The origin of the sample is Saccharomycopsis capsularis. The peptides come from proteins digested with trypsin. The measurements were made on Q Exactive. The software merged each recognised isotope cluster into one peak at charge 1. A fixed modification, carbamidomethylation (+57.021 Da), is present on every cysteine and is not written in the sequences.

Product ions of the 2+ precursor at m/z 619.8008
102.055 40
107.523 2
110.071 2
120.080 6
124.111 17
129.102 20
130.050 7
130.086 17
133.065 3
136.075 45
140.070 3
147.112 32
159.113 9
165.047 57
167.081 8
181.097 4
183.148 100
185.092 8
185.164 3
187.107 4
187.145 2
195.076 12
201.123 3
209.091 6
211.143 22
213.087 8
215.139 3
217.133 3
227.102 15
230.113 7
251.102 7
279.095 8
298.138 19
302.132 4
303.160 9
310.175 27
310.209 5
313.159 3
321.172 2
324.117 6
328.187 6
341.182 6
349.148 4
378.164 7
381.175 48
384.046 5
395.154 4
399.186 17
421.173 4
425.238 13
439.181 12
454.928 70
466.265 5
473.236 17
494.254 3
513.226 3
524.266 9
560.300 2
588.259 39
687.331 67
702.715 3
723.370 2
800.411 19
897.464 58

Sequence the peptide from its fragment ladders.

Converting the precursor at m/z 619.8008 (2+) to neutral mass gives 1237.587 Da.

y-ion series, C-terminus onward, starting at 19.018 (water plus a proton):
y1 147.112: +128.094 = K
y2 310.175: +163.063 = Y
y3 473.236: +163.061 = Y
y4 588.259: +115.023 = D
y5 687.331: +99.072 = V
y6 800.411: +113.080 = L/I
y7 897.464: +97.053 = P
Gap between the last y ion and the whole peptide (MH+): 341.13 = residues left unassigned

With a proton (1.007) as the starting point, the b ladder from the N-terminus reads:
b2 213.087: +212.080 = a gap (could be D + P, in either order)
b4 439.181: +226.094 = a gap (could be E + P, in either order)

Given the precursor mass, the b ion at 213.087 and the y ion at 897.464 break bonds that are 129.05 apart: E

These steps get as far as {212.080}EPLVDYYK, leaving the gaps open. Any L could be I.

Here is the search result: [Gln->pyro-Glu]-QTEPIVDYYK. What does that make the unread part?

212.080: [Gln->pyro-Glu]-QT, 212.080 by calculation
Its calculated mass is 1237.587 Da, and the precursor gives 1237.587.

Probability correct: 99%
Fragment assignments:
mz,ion
147.112,y(1)
310.175,y(2)
473.236,y(3)
588.259,y(4)
687.331,y(5)
800.411,y(6)
897.464,y(7)
213.087,b(2)
439.181,b(4)
129.102,y(1)-H2O
130.086,y(1)-NH3
195.076,b(2)-H2O
324.117,b(3)-H2O
421.173,b(4)-H2O
185.092,a(2)
310.209,PIV internal
328.187,IVD internal
378.164,VDY internal
425.238,PIVD internal
102.055,imm. E
136.075,imm. Y